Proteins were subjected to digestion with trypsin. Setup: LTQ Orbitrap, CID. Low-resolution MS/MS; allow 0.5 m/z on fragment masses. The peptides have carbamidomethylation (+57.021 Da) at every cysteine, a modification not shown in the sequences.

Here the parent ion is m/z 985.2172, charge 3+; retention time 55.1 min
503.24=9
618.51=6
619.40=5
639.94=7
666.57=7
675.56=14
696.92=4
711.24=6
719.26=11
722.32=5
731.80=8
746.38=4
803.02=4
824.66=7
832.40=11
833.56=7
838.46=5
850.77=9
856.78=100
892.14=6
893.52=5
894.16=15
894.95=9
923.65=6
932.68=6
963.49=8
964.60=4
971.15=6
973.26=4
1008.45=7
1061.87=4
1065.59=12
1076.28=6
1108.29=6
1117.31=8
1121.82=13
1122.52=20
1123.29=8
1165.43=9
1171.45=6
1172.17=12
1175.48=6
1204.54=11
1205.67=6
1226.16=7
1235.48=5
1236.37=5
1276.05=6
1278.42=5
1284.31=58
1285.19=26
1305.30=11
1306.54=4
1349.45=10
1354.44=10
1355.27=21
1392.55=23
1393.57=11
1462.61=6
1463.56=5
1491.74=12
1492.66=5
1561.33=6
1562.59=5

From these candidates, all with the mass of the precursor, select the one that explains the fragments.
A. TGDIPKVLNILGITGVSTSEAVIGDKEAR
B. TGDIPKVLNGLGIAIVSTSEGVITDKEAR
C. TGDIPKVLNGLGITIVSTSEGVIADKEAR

Candidate B.

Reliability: confident
Fragment ions: 503.24 (y4); 639.94 (b13++); 675.56 (b14++); 696.92 (y13++); 711.24 (b7); 719.26 (y6); 731.80 (b15++); 746.38 (y14++); 803.02 (y15++); 832.40 (y7); 833.56 (y7 M+1); 838.46 (y16++); 856.78 (y25+++); 894.16 (y26+++); 923.65 (y18++); 1008.45 (y20++); 1065.59 (y21++); 1122.52 (y22++); 1165.43 (b12); 1204.54 (y11); 1205.67 (y11 M+1); 1226.16 (b25++); 1284.31 (y25++); 1305.30 (y12); 1349.45 (b14); 1354.44 (b27++); 1392.55 (y13); 1393.57 (y13 M+1); 1462.61 (b15); 1463.56 (b15 M+1); 1491.74 (y14); 1492.66 (y14 M+1)